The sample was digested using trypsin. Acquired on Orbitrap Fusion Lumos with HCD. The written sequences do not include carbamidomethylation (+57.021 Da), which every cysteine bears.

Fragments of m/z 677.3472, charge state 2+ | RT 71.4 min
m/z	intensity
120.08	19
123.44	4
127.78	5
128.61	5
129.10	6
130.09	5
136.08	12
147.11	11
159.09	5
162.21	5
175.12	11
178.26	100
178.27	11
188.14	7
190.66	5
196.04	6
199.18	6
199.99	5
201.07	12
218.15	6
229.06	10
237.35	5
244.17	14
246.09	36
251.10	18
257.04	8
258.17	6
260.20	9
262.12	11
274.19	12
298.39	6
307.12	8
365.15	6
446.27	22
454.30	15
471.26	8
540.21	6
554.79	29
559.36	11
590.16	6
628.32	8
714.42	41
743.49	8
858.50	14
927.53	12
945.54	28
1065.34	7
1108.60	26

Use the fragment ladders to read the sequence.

From precursor m/z 677.3472 and charge 2+, the neutral mass comes to 1352.680 Da.

y ladder from the C-terminus, baseline water + proton = 19.018:
y1 147.11: +128.09 = K
y2 260.20: +113.09 = L/I
y3 446.27: +186.07 = W
y4 559.36: +113.09 = L/I
y6 743.49: +184.13 = a gap that fits A + L/I (order open)
y7 858.50: +115.01 = D
y8 945.54: +87.04 = S
y9 1108.60: +163.06 = Y
From the last y ion up to MH+: 245.09 = a gap that fits M + N (order open)

Reading, N- to C-terminus: [245.09 Da]YSD[184.13 Da]LWLK (unresolved stretches are given as masses). Any L could be I.

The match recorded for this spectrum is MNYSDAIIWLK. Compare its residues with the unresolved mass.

Gap 245.09 -> MN (245.083)
Gap 184.13 -> AI (184.121)
Calculated mass 1352.680 Da; observed 1352.680 Da.

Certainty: 0.99
Fragment annotation: y1-H2O (129.10), y1-NH3 (130.09), imm. Y (136.08), y1 (147.11), imm. W (159.09), b2-NH3 (229.06), b2 (246.09), y2 (260.20), int(NYS) (365.15), y3 (446.27), y4 (559.36), y6 (743.49), y7 (858.50), y8-H2O (927.53), y8 (945.54), y9 (1108.60)